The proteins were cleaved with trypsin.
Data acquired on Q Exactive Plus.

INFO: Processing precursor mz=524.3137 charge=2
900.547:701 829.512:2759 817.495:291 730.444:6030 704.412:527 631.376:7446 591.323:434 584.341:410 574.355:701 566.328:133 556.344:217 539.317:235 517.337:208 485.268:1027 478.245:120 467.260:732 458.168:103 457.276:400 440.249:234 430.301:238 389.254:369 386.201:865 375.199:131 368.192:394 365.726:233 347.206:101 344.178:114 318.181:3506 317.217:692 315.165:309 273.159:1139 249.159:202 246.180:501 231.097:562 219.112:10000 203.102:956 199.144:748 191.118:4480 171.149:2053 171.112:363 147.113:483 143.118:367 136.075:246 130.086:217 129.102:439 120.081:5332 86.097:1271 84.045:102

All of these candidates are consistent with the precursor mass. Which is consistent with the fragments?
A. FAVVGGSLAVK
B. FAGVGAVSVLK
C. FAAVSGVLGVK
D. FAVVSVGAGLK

Option A, FAVVGGSLAVK. The matched b and y ions number 13 for A, 5 for B, 5 for C and 9 for D.

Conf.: firm, 99%
Peaks accounted for:
m/z 219.112: b2
m/z 631.376: y7
m/z 730.444: y8
m/z 120.081: immonium F
m/z 191.118: a2
m/z 318.181: b3
m/z 829.512: y9
m/z 171.149: internal-VV-CO
m/z 86.097: immonium L/I
m/z 199.144: internal-VV
m/z 574.355: y6
m/z 900.547: y10
m/z 317.217: y3
m/z 246.180: y2
m/z 147.113: y1
m/z 129.102: y1-H2O
m/z 143.118: internal-AV-CO
m/z 171.112: internal-AV
m/z 315.165: internal-GGSL
m/z 430.301: y4
m/z 365.726: y8(2+)
m/z 556.344: y6-H2O
m/z 130.086: y1-NH3
m/z 517.337: y5
Apparently also in the isolation window: TEIIIMATR, charge 2, m/z 524.30; its peaks: b2 231.097, b3 344.178, y3 347.206, y4 478.245, y5 591.323, y6 704.412, y7 817.495